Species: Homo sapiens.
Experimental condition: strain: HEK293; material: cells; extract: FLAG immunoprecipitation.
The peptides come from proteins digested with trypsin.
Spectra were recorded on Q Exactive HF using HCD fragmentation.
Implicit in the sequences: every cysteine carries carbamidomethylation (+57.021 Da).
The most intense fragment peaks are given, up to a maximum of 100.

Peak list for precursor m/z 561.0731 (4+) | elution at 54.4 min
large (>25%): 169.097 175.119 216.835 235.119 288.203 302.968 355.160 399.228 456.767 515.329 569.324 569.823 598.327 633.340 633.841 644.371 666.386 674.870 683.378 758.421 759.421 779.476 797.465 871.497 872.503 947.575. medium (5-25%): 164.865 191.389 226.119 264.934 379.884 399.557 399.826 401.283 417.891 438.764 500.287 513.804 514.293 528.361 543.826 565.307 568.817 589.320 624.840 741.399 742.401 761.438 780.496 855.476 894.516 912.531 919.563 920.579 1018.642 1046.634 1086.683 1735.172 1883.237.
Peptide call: GLRPLELPAVPATEPGN(+0.98)KKPR (confidence 85%)
PTMs: deamidation on N17 | Backbone bonds with an ion: 8 of 20 | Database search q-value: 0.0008 | Species: Homo sapiens | Observed mass: 2240.263 Da | Stretches of unproven order: G1-E6, P11-E14, P15-N17, K18-P20
Identified fragments: 175.119 [y1]; 528.361 [y4]; 797.465 [y7]; 399.228 [y7^2]; 598.327 [y11^2]; 683.378 [y13^2]; 666.386 [b6]; 779.476 [b7]; 438.764 [b8^2]; 947.575 [b9]; 1046.634 [b10]; 589.320 [y11-H2O^2]; 674.870 [y13-NH3^2]; 1018.642 [a10]